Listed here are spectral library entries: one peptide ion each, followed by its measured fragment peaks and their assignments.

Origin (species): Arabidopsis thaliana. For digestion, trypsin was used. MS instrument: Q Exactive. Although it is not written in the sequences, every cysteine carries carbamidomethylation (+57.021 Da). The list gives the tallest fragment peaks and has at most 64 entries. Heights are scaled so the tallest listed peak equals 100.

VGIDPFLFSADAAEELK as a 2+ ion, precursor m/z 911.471
360.150  11.98 | 385.207  15.45 = b4 | 473.237  4.08 | 482.266  2.92 = b5 | 505.279  2.56 |
518.289  4.13 = y4 | 545.232  1.79 | 589.326  7.28 = y5 | 592.317  2.31 = int. PFLFS | 611.325  2.11 = b6-H2O |
620.309  2.77 | 629.338  7.89 = b6 | 643.342  4.19 = y6-NH3 | 660.357  12.22 = y6 | 674.273  2.46 |
682.421  2.32 | 719.369  16.14 = y13++ | 742.418  5.58 = b7 | 775.393  11.01 = y7 | 778.383  4.34 |
846.424  11.04 = y8 | 888.478  3.77 | 933.455  43.99 = y9 | 1028.541  25.17 | 1072.561  5.17 |
1080.525  91.46 = y10 | 1178.539  8.37 | 1193.610  51.12 = y11 | 1340.675  20.30 = y12 | 1437.738  100.00 = y13 |
1552.770  23.62 = y14
Estimated confidence: 0.99